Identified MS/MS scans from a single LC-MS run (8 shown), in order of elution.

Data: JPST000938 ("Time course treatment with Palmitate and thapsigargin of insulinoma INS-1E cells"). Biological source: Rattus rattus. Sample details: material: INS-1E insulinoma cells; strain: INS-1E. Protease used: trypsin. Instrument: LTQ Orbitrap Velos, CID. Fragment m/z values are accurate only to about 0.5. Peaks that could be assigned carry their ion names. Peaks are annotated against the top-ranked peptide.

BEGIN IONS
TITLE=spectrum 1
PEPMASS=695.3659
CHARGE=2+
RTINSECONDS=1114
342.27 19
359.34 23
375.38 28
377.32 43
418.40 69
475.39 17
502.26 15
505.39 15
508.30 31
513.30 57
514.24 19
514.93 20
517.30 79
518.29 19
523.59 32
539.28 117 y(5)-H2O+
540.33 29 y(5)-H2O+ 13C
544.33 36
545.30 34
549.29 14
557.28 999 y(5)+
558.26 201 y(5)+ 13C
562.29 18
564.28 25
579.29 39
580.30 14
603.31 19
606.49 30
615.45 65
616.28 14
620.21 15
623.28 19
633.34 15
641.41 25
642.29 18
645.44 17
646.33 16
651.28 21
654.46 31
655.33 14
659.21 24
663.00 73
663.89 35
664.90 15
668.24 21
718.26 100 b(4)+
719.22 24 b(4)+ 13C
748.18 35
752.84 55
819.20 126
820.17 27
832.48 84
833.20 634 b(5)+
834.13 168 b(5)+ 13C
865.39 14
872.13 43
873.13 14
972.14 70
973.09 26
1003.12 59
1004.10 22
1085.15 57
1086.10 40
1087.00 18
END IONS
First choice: (+304.21)-LGQDDPTPSR (0.99)
Monoisotopic mass: 1388.7203 Da

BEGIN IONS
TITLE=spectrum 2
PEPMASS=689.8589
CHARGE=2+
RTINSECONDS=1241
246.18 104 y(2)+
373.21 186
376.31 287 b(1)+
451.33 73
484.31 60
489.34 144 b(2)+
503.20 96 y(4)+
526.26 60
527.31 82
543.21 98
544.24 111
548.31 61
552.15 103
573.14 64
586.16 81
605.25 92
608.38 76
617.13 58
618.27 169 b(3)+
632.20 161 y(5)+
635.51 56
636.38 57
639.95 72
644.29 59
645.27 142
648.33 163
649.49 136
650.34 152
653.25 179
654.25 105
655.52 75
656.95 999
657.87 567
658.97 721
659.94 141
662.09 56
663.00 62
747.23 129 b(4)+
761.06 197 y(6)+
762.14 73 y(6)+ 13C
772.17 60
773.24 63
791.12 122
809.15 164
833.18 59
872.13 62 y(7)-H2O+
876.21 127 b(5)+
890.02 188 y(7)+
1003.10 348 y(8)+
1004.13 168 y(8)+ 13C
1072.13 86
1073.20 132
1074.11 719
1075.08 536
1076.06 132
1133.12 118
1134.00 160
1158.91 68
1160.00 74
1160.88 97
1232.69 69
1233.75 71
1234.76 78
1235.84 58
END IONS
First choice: (+304.21)-ALEEEQEAR (0.99)
Monoisotopic mass: 1377.7043 Da

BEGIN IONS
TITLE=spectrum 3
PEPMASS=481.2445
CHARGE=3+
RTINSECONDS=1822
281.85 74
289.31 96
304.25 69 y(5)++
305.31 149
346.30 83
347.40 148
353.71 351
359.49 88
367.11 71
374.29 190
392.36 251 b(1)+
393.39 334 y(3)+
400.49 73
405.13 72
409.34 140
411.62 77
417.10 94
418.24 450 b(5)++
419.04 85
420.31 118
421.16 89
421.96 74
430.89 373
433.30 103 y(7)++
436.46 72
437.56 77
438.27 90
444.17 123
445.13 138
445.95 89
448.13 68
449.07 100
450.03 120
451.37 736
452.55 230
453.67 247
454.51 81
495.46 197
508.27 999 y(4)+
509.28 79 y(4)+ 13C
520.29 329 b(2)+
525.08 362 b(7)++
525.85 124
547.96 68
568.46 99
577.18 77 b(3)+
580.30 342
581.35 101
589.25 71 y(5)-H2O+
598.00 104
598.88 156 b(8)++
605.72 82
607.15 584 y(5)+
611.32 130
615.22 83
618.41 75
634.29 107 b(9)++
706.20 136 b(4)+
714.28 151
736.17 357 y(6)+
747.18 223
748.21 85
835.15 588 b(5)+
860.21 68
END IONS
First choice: (+304.21)-SQGEEVDFAR (0.99)
Monoisotopic mass: 1440.7152 Da

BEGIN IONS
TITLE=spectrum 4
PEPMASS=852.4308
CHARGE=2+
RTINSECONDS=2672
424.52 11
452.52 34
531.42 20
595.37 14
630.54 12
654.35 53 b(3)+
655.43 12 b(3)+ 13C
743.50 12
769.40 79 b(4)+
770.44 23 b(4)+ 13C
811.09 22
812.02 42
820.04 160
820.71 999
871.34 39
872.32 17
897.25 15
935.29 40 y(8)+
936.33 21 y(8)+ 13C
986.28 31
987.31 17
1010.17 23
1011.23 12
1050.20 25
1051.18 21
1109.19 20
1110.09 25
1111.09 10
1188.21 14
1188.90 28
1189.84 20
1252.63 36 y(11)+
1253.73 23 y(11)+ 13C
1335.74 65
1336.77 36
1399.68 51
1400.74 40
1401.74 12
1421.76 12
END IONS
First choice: (+304.21)-FSDDQLVSM(+15.99)SVR (0.90)
Monoisotopic mass: 1702.8503 Da

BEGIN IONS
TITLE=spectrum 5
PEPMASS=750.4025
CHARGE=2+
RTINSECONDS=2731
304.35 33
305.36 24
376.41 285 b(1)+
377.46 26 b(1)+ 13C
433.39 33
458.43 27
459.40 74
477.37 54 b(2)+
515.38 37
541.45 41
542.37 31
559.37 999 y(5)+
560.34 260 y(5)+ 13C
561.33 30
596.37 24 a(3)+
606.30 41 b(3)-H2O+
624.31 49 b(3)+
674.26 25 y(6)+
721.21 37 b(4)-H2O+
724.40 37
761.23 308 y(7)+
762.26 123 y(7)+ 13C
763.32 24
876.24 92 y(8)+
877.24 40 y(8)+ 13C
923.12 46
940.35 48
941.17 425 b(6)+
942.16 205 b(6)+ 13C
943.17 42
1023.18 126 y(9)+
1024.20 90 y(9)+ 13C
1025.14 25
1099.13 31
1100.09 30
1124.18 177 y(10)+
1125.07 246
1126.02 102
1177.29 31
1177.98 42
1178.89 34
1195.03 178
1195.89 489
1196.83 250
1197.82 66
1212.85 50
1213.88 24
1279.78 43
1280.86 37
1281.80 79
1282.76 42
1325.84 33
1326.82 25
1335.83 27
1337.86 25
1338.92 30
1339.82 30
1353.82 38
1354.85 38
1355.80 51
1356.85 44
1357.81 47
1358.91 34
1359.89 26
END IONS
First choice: (+304.21)-ATFDSDTGLLR (0.99)
Monoisotopic mass: 1498.7934 Da

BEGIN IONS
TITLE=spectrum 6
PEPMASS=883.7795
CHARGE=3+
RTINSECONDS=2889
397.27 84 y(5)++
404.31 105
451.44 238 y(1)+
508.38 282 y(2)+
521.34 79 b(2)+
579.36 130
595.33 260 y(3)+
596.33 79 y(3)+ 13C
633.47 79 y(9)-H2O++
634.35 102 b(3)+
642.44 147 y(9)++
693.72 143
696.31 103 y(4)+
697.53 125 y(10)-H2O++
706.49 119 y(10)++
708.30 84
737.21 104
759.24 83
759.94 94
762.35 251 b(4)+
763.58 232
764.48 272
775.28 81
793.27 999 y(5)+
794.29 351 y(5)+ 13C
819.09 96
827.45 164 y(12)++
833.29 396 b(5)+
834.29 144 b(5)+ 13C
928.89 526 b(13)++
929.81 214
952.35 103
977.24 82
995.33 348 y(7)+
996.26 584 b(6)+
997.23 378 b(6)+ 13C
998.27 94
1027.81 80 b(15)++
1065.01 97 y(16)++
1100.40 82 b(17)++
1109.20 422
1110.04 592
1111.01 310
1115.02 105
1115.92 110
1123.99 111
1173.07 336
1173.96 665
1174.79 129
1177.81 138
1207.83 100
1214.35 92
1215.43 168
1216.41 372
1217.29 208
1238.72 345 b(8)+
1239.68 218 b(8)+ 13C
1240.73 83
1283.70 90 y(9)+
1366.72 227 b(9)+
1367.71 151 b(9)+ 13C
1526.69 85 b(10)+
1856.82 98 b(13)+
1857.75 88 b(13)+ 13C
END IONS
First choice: (+304.21)-SELQAYIEQC(+57.02)QDSPTSGK(+304.21) (0.99)
Monoisotopic mass: 2648.3213 Da

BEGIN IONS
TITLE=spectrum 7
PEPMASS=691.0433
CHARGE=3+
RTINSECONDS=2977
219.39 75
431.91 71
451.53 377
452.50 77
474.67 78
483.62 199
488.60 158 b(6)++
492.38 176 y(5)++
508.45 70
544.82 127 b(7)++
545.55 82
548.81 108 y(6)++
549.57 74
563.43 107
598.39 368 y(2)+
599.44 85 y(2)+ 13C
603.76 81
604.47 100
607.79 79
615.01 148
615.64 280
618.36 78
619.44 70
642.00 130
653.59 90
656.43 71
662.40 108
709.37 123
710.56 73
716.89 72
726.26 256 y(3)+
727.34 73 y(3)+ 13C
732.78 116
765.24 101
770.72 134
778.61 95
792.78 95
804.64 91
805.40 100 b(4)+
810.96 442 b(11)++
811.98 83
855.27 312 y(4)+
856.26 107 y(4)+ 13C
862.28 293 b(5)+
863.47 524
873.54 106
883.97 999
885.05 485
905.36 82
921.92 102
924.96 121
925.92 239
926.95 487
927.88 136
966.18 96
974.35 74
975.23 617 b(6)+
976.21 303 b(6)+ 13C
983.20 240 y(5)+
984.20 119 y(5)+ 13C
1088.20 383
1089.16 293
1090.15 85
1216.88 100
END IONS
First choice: (+304.21)-EELEGLIQEQM(+15.99)K(+304.21) (0.99)
Monoisotopic mass: 2070.1128 Da

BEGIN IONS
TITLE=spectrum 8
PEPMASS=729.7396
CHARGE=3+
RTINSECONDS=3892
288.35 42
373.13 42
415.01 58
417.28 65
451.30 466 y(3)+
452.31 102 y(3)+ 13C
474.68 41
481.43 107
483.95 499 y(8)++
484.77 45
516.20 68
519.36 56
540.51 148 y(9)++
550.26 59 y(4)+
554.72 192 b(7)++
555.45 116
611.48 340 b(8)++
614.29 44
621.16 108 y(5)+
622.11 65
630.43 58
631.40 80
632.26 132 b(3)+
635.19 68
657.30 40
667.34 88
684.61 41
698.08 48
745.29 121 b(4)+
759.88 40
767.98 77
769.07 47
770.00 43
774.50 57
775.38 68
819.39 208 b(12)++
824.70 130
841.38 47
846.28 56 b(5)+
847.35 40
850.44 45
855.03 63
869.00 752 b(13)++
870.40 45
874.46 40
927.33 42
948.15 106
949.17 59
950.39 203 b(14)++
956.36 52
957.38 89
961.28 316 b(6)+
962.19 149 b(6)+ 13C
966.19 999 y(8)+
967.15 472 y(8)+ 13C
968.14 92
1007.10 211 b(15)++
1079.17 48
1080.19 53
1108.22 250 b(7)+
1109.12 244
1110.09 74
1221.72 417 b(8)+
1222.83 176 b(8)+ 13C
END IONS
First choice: (+304.21)-DVLLTDFLPTM(+15.99)AVYIR (0.99)
Monoisotopic mass: 2186.1964 Da